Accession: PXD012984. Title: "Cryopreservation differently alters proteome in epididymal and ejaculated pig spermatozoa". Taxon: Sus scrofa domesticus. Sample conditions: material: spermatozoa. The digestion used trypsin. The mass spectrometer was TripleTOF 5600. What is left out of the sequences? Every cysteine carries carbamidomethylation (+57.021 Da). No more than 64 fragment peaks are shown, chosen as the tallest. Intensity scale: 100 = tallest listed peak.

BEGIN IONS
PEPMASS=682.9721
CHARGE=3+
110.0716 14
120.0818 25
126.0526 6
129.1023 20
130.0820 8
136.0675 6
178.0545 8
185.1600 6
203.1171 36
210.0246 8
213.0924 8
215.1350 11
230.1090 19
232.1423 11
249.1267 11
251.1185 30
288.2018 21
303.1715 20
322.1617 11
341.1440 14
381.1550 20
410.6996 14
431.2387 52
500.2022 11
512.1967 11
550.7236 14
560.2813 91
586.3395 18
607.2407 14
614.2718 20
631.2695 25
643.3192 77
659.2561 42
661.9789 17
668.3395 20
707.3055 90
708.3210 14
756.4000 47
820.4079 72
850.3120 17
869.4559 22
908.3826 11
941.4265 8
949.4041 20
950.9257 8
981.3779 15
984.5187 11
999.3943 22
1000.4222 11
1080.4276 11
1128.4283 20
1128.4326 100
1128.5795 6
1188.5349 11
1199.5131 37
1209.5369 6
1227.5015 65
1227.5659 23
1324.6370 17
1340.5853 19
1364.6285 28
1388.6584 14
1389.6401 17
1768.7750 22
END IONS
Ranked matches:
#1 FMNEHPGGEEVLM[+15.9949]EQAGR | 0.99
Modified residues: oxidation on M13; Molecular formula: C85H131N25O30S2; Calculated mass: 2045.8935 Da; Share of listed intensity explained: 57%; Measured neutral mass: 2045.894 Da
Annotated peaks: 232.1423 -> y2, 303.1715 -> y3, 431.2387 -> y4, 560.2813 -> y5, 707.3055 -> y6, 820.4079 -> y7, 410.6996 -> y7(2+), 1388.6584 -> y13, 1768.7750 -> y16, 659.2561 -> b5, 999.3943 -> b9, 500.2022 -> b9(2+), 1128.4326 -> b10, 1227.5015 -> b11, 1340.5853 -> b12, 908.3826 -> b16(2+), 756.4000 -> y7-CH4SO, 1324.6370 -> y13-CH4SO, 941.4265 -> y17-H2O(2+), 981.3779 -> b9-H2O, 251.1185 -> a2, 1199.5131 -> a11, 341.1440 -> internal-PGGE, 110.0716 -> H immonium, 120.0818 -> F immonium